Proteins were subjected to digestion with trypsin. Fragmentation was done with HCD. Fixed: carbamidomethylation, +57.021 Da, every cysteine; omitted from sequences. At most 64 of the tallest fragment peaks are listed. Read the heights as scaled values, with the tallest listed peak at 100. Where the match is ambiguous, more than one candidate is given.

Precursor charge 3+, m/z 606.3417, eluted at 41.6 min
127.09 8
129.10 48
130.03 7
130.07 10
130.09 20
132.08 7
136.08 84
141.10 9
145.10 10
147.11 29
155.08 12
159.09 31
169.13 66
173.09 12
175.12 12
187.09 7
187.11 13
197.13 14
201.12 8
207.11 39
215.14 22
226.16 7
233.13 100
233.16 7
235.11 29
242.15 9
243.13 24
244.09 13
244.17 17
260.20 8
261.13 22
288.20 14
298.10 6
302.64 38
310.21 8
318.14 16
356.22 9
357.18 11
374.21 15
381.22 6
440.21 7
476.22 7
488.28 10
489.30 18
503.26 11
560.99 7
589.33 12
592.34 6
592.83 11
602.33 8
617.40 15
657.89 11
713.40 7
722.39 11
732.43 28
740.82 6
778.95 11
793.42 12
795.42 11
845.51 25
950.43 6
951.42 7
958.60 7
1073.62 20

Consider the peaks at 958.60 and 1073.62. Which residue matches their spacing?
Taking the difference yields 115.02, in agreement with aspartate (D), residue mass 115.03.

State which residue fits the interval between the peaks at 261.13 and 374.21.
Subtraction gives 113.08, which matches the residue mass of leucine or isoleucine (L/I) (113.08).

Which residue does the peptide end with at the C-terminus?
Residue: lysine (K).

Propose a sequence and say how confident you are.
M[+15.9949]ILELQDLLDKTQIK
How sure: secure

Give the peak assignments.
233.13 = a(2), 129.10 = y(1)-18, 147.11 = y(1), 732.43 = y(6), 845.51 = y(7), 261.13 = b(2), 1073.62 = y(9), 130.09 = y(1)-17, 489.30 = y(4), 374.21 = b(3), 617.40 = y(5), 197.13 = b(2)-64, 657.89 = y(11)^2, 795.42 = b(7)-64, 503.26 = b(4), 592.83 = y(10)-17^2, 778.95 = y(13)^2, 357.18 = int(LQD), 356.22 = int(ILE), 310.21 = b(3)-64, 260.20 = y(2), 958.60 = y(8), 713.40 = y(12)-18^2, 592.34 = y(10)-18^2